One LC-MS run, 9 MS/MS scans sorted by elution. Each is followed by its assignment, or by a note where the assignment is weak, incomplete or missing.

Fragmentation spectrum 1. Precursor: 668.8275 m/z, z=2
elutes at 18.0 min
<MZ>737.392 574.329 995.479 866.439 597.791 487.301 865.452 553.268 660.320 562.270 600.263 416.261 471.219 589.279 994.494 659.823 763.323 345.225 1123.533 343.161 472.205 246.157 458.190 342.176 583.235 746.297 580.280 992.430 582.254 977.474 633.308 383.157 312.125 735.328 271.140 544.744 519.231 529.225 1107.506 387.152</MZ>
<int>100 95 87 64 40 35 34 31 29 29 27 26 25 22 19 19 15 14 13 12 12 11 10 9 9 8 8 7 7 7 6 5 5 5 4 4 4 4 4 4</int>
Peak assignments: y7 737.392 | y6 574.329 | y9 995.479 | y8 866.439 | y11(2+) 597.791 | y5 487.301 | y10-H2O(2+) 553.268 | prec-NH3(2+) 660.320 | y10(2+) 562.270 | b6 600.263 | y4 416.261 | b5 471.219 | y11-NH3(2+) 589.279 | prec-H2O(2+) 659.823 | b7 763.323 | y3 345.225 | y10 1123.533 | y2 246.157 | internal AQEQ(deam) 458.190 | b4 342.176 | b6-NH3 583.235 | b7-NH3 746.297 | b10 992.430 | b6-H2O 582.254 | y9-H2O 977.474 | y12(2+) 633.308 | a7 735.328 | internal AAQ 271.140 | internal QEQ(deam) 387.152
Top hit: AAAQEQ(deam)YSAAVAR, good, 90%; AAAQ(deam)EQYSAAVAR, speculative, 5%
Theoretical neutral mass: 1335.6419 Da
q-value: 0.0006
From protein: Inter-alpha-trypsin inhibitor heavy chain H4 (ITIH4, Q3T052)

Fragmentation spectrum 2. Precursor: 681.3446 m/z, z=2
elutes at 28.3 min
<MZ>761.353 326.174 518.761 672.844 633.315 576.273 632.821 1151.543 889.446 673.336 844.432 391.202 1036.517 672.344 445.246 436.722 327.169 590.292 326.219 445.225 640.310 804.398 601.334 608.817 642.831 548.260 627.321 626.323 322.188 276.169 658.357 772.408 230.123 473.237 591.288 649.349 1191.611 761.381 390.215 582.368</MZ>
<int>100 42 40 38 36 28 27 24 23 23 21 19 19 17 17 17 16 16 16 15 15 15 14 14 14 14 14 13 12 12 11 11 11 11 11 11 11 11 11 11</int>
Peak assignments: y7 761.353 | b3 326.174 | y9(2+) 518.761 | prec-NH3(2+) 672.844 | y10(2+) 576.273 | y11(2+) 632.821 | y10 1151.543 | y8 889.446 | y9 1036.517 | prec-H2O(2+) 672.344 | a4 445.246 | y8-NH3(2+) 436.722 | y5 590.292 | y8(2+) 445.225 | b5 601.334 | internal FK 276.169 | b6 658.357 | b7 772.408 | b4 473.237 | y3 390.215
Top hit: PLDFKGNAEQSR, firm, 99%
Theoretical neutral mass: 1360.6735 Da
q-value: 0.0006
From protein: Antithrombin-III (SERPINC1, P41361)
Specificity: one end was not made by the enzyme

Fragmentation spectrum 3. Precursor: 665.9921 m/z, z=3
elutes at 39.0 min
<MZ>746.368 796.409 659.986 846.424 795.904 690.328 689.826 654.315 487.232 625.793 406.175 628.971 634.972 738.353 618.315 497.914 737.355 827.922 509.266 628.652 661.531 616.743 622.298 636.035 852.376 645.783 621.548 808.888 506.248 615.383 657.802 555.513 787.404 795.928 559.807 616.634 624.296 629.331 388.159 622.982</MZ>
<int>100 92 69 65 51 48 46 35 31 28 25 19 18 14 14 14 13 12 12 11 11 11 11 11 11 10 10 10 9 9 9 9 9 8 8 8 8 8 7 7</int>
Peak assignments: y13(2+) 746.368 | y14(2+)+i 796.409 | prec-H2O(3+) 659.986 | y15(2+) 846.424 | y14(2+) 795.904 | y12(2+)+i 690.328 | y12(2+) 689.826 | b5-H2O 487.232 | y11(2+) 625.793 | b4 406.175 | b6 618.315 | y7 737.355 | y8 852.376 | b4-H2O 388.159
Top hit: GGW(kyn)TVIQNRQDGSVDFGR, tentative, 40%

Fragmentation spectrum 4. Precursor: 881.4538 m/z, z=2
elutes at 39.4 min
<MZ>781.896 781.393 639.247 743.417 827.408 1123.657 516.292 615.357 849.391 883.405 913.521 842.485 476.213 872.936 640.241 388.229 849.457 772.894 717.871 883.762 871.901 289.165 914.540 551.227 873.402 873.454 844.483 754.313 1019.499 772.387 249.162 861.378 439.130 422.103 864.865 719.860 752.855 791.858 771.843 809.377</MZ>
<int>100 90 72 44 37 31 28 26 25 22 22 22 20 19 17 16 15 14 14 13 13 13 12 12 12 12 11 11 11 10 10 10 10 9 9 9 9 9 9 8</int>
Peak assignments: y13(2+)+i 781.896 | y13(2+) 781.393 | b5 639.247 | y6 743.417 | y10 1123.657 | y4 516.292 | y5 615.357 | b7 849.391 | y8 913.521 | y7 842.485 | b4 476.213 | prec-NH3(2+) 872.936 | y3 388.229 | prec-CH4SO(2+) 849.457 | y13-NH3(2+) 772.894 | y2 289.165 | b9 1019.499 | internal QM(ox)M(diox) 439.130
Top hit: TVQM(ox)M(diox)PIAVQVQVNR, good, 90%
Theoretical neutral mass: 1760.8913 Da
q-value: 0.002

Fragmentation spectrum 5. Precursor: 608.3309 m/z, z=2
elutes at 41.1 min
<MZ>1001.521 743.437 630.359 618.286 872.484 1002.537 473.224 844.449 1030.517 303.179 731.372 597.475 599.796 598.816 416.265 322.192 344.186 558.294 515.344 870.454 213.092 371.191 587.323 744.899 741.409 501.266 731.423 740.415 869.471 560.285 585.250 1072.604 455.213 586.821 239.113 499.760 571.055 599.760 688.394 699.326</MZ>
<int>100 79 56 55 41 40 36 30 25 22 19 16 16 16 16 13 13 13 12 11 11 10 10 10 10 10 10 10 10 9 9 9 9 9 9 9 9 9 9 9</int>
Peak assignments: y8 1001.521 | y6 743.437 | y5 630.359 | y7 872.484 | b4 473.224 | y2 303.179 | y3 416.265 | b3 344.186 | y8(2+) 501.266 | b4-H2O 455.213
Top hit: TLEQ(deam)IDVIQR, firm, 99%
Theoretical neutral mass: 1214.6507 Da
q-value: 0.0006
From protein: Dipeptidase 1 (DPEP1, Q3SZM7)

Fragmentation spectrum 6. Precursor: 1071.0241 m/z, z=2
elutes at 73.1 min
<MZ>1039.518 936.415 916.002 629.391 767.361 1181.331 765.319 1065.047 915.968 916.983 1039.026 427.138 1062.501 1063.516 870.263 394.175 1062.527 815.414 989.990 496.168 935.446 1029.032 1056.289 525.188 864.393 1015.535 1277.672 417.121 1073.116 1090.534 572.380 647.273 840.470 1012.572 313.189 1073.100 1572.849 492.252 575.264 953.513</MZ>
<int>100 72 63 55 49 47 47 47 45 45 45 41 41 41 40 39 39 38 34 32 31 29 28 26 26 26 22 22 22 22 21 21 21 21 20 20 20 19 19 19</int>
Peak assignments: y6 629.391 | b7 765.319 | y17(2+) 915.968 | prec-CH4SO(2+) 1039.026 | prec-NH3(2+) 1062.501 | b9 935.446 | b8 864.393 | y11 1277.672 | y5 572.380 | internal NVV 313.189 | y14 1572.849
Top hit: YM(ox)NSGPVVAM(diox)VWEGLNVVK, speculative, 35%

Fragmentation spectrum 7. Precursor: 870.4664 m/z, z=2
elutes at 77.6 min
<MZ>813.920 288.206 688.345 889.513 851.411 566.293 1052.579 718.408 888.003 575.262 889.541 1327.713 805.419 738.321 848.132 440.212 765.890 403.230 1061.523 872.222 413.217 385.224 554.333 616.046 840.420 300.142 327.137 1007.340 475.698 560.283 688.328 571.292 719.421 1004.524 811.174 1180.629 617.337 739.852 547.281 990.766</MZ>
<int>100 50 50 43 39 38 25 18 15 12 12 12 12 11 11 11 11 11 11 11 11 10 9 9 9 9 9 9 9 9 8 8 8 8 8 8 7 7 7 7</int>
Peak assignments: y12(2+) 813.920 | y2 288.206 | b5 688.345 | y7 889.513 | b6 851.411 | y4 566.293 | y8 1052.579 | internal PW(ox)FQ 575.262 | y10 1327.713 | y12-NH3(2+) 805.419 | internal PW(ox)FQY 738.321 | y3 403.230 | b3 413.217 | a3 385.224 | b4 560.283 | y9 1180.629
Top hit: IPW(ox)FQYPIIYDIR, fair, 70%; IP(ox)WFQYPIIYDIR, speculative, 5%

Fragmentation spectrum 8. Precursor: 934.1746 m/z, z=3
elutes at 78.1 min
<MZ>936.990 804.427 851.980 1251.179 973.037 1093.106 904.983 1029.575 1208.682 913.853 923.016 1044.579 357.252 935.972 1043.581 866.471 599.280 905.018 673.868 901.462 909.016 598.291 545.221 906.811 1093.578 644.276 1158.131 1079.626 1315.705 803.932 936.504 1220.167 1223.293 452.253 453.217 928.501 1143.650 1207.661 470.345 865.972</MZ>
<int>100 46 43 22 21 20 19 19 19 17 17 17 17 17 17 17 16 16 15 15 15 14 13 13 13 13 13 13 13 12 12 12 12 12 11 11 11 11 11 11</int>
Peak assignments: no ion series assigned
Top hit: no peptide assigned

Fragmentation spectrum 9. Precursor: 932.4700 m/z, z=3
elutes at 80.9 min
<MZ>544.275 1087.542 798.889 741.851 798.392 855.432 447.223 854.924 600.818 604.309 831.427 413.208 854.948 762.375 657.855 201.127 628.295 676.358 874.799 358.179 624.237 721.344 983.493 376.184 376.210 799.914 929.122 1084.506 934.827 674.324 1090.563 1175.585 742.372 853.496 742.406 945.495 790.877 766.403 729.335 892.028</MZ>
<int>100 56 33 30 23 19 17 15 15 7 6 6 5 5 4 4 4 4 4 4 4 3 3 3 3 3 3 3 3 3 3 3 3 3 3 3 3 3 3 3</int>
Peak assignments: no ion series assigned
Top hit: unassigned

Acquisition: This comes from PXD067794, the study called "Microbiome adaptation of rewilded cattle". Source organism: Bos taurus. Proteins were digested with trypsin. Which instrument? timsTOF Pro.